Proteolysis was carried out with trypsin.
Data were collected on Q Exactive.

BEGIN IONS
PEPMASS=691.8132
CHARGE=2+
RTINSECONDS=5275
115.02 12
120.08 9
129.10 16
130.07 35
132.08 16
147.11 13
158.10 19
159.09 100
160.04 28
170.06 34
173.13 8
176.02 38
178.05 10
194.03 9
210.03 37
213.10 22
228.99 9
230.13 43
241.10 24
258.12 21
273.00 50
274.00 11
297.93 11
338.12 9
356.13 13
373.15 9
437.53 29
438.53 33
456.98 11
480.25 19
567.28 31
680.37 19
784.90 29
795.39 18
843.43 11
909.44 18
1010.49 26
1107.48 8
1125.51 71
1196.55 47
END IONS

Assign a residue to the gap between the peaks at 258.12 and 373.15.
Spacing 115.03 -> aspartate (D), residue mass 115.03.

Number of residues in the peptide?
12 residues in total.

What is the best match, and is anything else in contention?
WADTNDLSGFEK, near certain

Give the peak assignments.
120.08 is Imm-F, 129.10 is y1-H2O, 147.11 is y1, 159.09 is Imm-W, 230.13 is a2, 258.12 is b2, 373.15 is b3, 480.25 is y4, 567.28 is y5, 680.37 is y6, 795.39 is y7, 909.44 is y8, 1010.49 is y9, 1107.48 is b10, 1125.51 is y10, 1196.55 is y11

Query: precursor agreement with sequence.
Calculated m/z: 691.8148; error: -2.3 ppm.

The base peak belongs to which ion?
m/z 159.09 = Imm-W; the immonium ion of tryptophan.

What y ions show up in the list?
y1, y4, y5, y6, y7, y8, y9, y10 and y11.